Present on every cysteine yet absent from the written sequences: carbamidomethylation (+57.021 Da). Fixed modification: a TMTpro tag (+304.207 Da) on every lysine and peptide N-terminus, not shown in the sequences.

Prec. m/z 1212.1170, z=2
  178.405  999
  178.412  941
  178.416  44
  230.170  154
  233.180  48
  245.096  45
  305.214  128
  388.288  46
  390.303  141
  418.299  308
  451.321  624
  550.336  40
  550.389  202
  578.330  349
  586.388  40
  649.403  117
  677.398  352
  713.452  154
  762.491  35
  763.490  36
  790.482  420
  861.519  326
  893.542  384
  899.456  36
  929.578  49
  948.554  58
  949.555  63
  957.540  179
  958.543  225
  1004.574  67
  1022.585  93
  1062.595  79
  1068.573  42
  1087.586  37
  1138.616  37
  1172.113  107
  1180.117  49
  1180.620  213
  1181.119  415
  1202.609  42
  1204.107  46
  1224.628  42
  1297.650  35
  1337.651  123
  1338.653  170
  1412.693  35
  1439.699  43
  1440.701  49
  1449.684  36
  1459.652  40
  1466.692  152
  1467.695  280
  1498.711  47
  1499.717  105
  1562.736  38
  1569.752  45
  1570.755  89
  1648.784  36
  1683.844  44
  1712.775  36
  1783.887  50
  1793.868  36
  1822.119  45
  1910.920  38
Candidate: LCVLASNCDEPM[+15.9949]YVK
Est. probability: 0.98
Runners-up: n/a
Chemical formula: C92[13C]14H173N21[15N]4O32S3 | Monoisotopic mass: 2422.2192 Da | Precursor error: +0.1 ppm | Explained intensity: 50% | Bond coverage: 12 of 14 | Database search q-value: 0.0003 | From protein: Small ribosomal subunit protein eS12 (RPS12, P25398) | Residues: 49-63 | Specificity: one end was not made by the enzyme | Order not fixed by the main ion series: C8-D9, P11-M12
Peak annotations:
- intact tag, 305.214
- a1, 390.303
- b1, 418.299
- y1, 451.321
- a2, 550.336
- y2, 550.389
- b2, 578.330
- a3, 649.403
- b3, 677.398
- y3, 713.452
- a4, 762.491
- b4, 790.482
- b5, 861.519
- y5-CH4SO, 893.542
- b6, 948.554
- b6+i, 949.555
- y5, 957.540
- y6-CH4SO, 1022.585
- b7, 1062.595
- y6-H2O, 1068.573
- precursor-CH4SO^2, 1180.117
- y8-CH4SO, 1297.650
- b9, 1337.651
- b9+i, 1338.653
- b10, 1466.692
- y10-CH4SO, 1498.711
- y11-CH4SO, 1569.752

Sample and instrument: Source organism: Homo sapiens. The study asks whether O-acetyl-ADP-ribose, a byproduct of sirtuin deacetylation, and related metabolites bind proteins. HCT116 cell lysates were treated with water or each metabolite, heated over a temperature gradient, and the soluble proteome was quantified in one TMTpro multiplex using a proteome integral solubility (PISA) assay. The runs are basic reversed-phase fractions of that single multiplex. Recorded for this sample: strain: HCT116; material: cell lysate; extract: soluble fraction after 48-58 °C heat gradient; multiplexed treatments: water control, O-acetyl-ADP-ribose, ADP-ribose, nicotinamide, NAD, AMP (1 mM each). Digestion enzyme: trypsin. Fragmentation was carried out by HCD, with Orbitrap Fusion Lumos as the instrument.